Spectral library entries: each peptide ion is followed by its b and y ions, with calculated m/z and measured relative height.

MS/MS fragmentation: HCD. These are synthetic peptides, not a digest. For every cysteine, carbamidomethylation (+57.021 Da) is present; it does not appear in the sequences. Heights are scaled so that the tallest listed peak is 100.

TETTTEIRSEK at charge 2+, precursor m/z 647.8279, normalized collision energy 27
532.783,100.0 y9++
1064.558,66.9 y9+
231.098,56.3 b2+
963.511,37.8 y8+
862.463,36.0 y7+
632.373,23.3 y5+
761.415,21.0 y6+
332.145,16.6 b3+
597.304,15.2 y10++
1148.543,14.6 b10+
519.289,11.7 y4+
147.113,11.2 y1+
482.259,7.1 y8++
363.187,5.2 y3+
433.193,5.1 b4+
574.775,4.4 b10++
663.283,4.3 b6+
932.468,2.1 b8+
431.735,1.9 y7++

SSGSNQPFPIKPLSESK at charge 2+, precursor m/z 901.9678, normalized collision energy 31
660.356,100.0 y6+
1242.709,67.9 y11+
998.588,56.3 y9+
234.145,30.3 y2+
788.451,27.4 y7+
561.226,24.5 b6+
450.219,22.1 y4+
433.168,13.3 b5+
1145.656,9.9 y10+
805.348,8.1 b8+
1353.716,7.9 b13+
147.113,7.4 y1+
319.125,6.8 b4+
499.798,6.5 y9++
814.936,5.3 y15++
621.858,4.9 y11++
363.187,4.2 y3+
232.093,4.1 b3+
658.279,4.0 b7+
1015.484,4.0 b10+
901.535,3.9 y8+
175.071,3.7 b2+
1569.791,3.2 b15+
563.304,3.2 y5+
786.425,2.7 y14++
858.452,2.0 y16++
742.909,1.7 y13++
1143.579,1.6 b11+
1484.811,1.2 y13+
1571.843,0.9 y14+
573.332,0.8 y10++
1240.632,0.7 b12+

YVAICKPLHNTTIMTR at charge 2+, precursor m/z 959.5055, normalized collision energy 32
1183.625,100.0 y10+
334.176,42.7 b3+
263.139,27.9 b2+
1471.751,22.8 y12+
828.440,14.9 y14++
973.488,13.2 y8+
1311.720,12.7 y11+
836.429,12.2 y7+
792.921,9.2 y13++
656.364,8.5 y11++
736.379,6.7 y12++
447.260,5.7 b4+
175.119,5.1 y1+
592.316,5.0 y10++
1086.572,4.7 y9+
1584.835,3.7 y13+
1655.872,3.7 y14+
722.387,3.3 y6+
407.207,3.2 y3+
735.386,2.4 b6+
487.248,2.2 y8++
621.339,2.1 y5+
520.291,2.0 y4+
276.167,1.8 y2+
1196.625,1.7 b10+
1082.582,1.7 b9+
607.291,1.7 b5+
877.974,1.4 y15++
945.523,1.2 b8+

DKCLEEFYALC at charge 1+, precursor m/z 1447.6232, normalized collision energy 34
404.160,100.0 b3+
244.129,38.3 b2+
775.329,34.7 b6+
646.286,33.3 b5+
517.244,31.0 b4+
292.133,27.0 y2+
179.048,25.4 y1+
922.398,24.8 b7+
1156.498,11.0 b9+
1085.461,8.5 b8+
802.344,6.9 y6+
1269.582,5.2 b10+
673.301,4.8 y5+

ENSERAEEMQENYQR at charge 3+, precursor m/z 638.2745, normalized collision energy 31
709.326,100.0 y5+
580.284,62.4 y4+
837.385,60.7 y6+
835.365,53.5 y13++
945.391,43.6 b8+
466.241,27.3 y3+
175.119,20.9 y1+
1076.431,18.8 b9+
303.178,17.2 y2+
816.348,15.6 b7+
968.425,15.5 y7+
892.387,10.3 y14++
244.093,9.9 b2+
419.196,3.9 y6++
1204.490,3.7 b10+
1097.468,3.4 y8+
616.269,3.3 b5+
791.849,3.2 y12++
727.328,2.6 y11++
473.199,2.3 b8++
538.719,2.0 b9++

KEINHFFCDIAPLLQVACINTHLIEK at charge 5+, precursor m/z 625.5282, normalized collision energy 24
688.327,100.0 b11++
793.395,68.1 b13++
649.350,55.3 y11++
599.816,47.6 y10++
713.380,45.4 y12++
652.808,33.6 b10++
596.266,27.2 b9++
583.662,26.4 y15+++
769.922,23.0 y13++
736.853,22.2 b12++
874.990,18.5 y15++
564.298,14.9 y9++
849.937,14.4 b14++
913.967,9.0 b15++
491.571,8.5 b12+++
1198.625,6.7 y10+
854.473,6.4 y7+
513.617,5.7 y13+++
566.961,5.7 b14+++
967.557,5.6 y8+
1127.588,5.3 y9+
276.155,5.3 y2+
529.266,4.8 b13+++
389.239,3.8 y3+
1375.646,3.7 b11+
433.236,3.7 y11+++
400.213,3.7 y10+++
826.464,3.6 y14++
147.113,3.5 y1+
475.922,3.3 y12+++
622.331,3.2 b5+
795.401,2.8 b20+++
740.430,2.8 y6+
769.399,2.5 b6+
484.282,2.1 y8++
258.145,2.0 b2+
458.737,1.9 b7++

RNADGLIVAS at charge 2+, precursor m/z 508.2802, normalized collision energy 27
740.405,100.0 b7+
839.473,40.6 b8+
627.321,32.9 b6+
370.706,17.4 b7++
177.087,16.3 y2+
420.240,15.0 b8++
106.050,3.9 y1+
276.155,3.8 y3+
910.510,2.6 b9+
314.164,2.5 b6++
457.215,2.4 b4+
514.237,1.7 b5+
455.759,1.6 b9++

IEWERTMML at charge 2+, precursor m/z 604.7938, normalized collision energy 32
966.454,100.0 y7+
1095.496,32.2 y8+
946.445,26.4 b7+
243.134,22.4 b2+
132.102,20.9 y1+
780.374,13.8 y6+
1077.486,9.9 b8+
815.405,8.7 b6+
263.142,7.7 y2+

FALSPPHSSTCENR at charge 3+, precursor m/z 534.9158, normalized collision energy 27
592.759,100.0 y10++
636.275,34.5 y11++
593.271,32.3 b11++
692.817,25.8 y12++
219.113,22.4 b2+
728.336,21.3 y13++
544.233,8.0 y9++
1087.458,7.6 y9+
495.707,5.8 y8++
853.347,5.2 y7+
990.406,2.8 y8+
332.197,2.6 b3+
766.315,2.1 y6+
289.162,1.5 y2+
419.216,1.3 b8++
419.229,1.3 b4+
1184.511,0.7 y10+
1185.536,0.5 b11+
578.235,0.5 y4+
175.119,0.4 y1+

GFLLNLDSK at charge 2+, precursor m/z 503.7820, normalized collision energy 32
689.383,100.0 y6+
576.299,68.8 y5+
802.467,63.0 y7+
205.097,52.3 b2+
318.181,34.7 b3+
234.145,27.5 y2+
349.172,16.7 y3+
462.256,14.7 y4+
147.113,10.8 y1+
401.737,7.8 y7++
475.271,2.1 y8++
345.195,1.9 y6++
860.451,1.5 b8+
431.265,1.5 b4+

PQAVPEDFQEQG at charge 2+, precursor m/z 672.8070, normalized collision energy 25
396.224,100.0 b4+
949.390,56.9 y8+
297.156,32.3 b3+
1012.473,19.7 b9+
204.098,17.4 y2+
737.346,17.2 b7+
1141.516,17.2 b10+
884.415,15.4 b8+
333.140,9.8 y3+
226.119,8.8 b2+
622.320,8.6 b6+
461.199,6.0 y4+
608.267,3.1 y5+
493.277,1.6 b5+

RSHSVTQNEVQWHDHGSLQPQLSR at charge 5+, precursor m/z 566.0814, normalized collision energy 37
600.346,100.0 y5+
520.249,31.2 b9++
375.235,24.9 y3+
300.677,23.0 y5++
567.300,19.3 b5+
455.728,19.2 b8++
503.294,18.8 y4+
468.231,14.8 b4+
381.199,13.0 b3+
175.119,12.9 y1+
234.619,12.8 b4++
398.707,10.9 b7++
262.151,10.1 y2+
796.406,9.1 b7+
668.347,8.9 b6+
284.154,8.1 b5++
334.677,6.2 b6++
191.103,5.7 b3++
1039.492,5.7 b9+
728.405,4.7 y6+
569.784,4.4 b10++
852.896,4.3 b14++
910.449,4.3 b8+
662.637,3.9 b17+++
993.452,2.8 b17++
1266.619,2.7 b11+
775.369,2.5 b20+++
244.140,2.4 b2+